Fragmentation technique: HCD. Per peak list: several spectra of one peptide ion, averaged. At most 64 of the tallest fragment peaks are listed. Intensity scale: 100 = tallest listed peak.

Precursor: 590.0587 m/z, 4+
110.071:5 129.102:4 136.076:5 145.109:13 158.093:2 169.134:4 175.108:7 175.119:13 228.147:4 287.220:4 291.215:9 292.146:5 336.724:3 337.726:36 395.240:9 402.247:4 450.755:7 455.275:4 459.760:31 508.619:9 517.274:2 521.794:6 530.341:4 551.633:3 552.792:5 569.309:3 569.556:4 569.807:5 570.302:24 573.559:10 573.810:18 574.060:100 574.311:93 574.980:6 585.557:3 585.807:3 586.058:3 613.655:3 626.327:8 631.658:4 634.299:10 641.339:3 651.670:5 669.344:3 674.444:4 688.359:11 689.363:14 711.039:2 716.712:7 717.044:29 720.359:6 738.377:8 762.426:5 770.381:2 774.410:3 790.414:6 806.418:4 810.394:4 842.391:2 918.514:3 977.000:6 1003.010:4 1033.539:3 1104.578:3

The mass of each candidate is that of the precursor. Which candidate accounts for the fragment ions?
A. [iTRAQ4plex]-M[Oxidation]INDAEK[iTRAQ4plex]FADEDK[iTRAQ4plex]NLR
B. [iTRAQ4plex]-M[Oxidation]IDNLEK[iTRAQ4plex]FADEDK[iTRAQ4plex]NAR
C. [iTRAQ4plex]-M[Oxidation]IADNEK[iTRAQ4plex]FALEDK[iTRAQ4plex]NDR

A, namely [iTRAQ4plex]-M[Oxidation]INDAEK[iTRAQ4plex]FADEDK[iTRAQ4plex]NLR. In terms of matched b and y ions, the counts are 23 for A, 7 for B and 13 for C.

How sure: 0.99
Fragment assignments: 145.11 tag ion, 158.09 y1-NH3, 175.12 y1, 292.15 b1, 337.73 y4++, 395.24 y5++, 402.25 y3, 450.76 y6-H2O++, 455.28 b3-CH4SO, 459.76 y6++, 508.62 y10+++, 517.27 y7++, 551.63 y11+++, 552.79 y8++, 570.30 b4-CH4SO, 574.06 prec-CH4SO++++, 574.31 prec-CH4SO++++ isotope, 585.56 prec-H2O++++, 585.81 prec-NH3++++, 586.06 prec-NH3++++ isotope, 613.66 y13+++, 626.33 y9++, 634.30 b4, 641.34 b5-CH4SO, 651.67 y14+++, 674.44 y4, 689.36 y15+++, 720.36 b10++, 762.43 y10++, 770.38 b6-CH4SO, 842.39 b12++, 918.51 y6, 977.00 y14++, 1033.54 y7, 1104.58 y8